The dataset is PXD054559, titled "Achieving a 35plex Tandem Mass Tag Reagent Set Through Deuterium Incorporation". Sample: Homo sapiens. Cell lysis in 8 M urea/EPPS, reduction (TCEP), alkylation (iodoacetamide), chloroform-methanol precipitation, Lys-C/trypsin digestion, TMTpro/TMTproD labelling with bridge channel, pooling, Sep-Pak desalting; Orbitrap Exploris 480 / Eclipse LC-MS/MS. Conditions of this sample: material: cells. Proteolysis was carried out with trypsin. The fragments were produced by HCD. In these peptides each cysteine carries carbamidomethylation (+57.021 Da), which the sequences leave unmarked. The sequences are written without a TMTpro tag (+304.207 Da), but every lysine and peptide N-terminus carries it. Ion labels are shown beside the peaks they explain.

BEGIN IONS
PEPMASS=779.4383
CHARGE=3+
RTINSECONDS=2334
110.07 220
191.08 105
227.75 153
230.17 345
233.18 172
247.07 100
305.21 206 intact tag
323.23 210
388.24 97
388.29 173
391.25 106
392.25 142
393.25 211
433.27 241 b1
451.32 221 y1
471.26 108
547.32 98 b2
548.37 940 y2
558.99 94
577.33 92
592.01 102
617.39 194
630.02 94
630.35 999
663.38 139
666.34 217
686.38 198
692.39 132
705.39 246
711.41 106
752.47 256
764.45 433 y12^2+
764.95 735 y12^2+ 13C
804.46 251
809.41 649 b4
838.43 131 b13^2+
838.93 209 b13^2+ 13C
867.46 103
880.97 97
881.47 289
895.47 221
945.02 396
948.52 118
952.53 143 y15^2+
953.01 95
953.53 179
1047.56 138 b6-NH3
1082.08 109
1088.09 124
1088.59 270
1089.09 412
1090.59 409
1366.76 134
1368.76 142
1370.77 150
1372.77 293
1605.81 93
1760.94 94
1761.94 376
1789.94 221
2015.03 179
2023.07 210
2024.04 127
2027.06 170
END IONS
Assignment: QNFDVRPQSGANGLPK
Match confidence: 0.90
Modified residues: only the fixed ones
Monoisotopic mass: 2335.2894 Da
Mass error: +1.6 ppm
Matched intensity: 29%
Backbone bonds with an ion: 6 of 15
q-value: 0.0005
From protein: Sarcoplasmic/endoplasmic reticulum calcium ATPase regulator ARLN (ARLN, Q8WVX3)
Protein positions: 26-41
Protein's organism: Homo sapiens
Residues the ladder does not order: F3-D4, V5-G13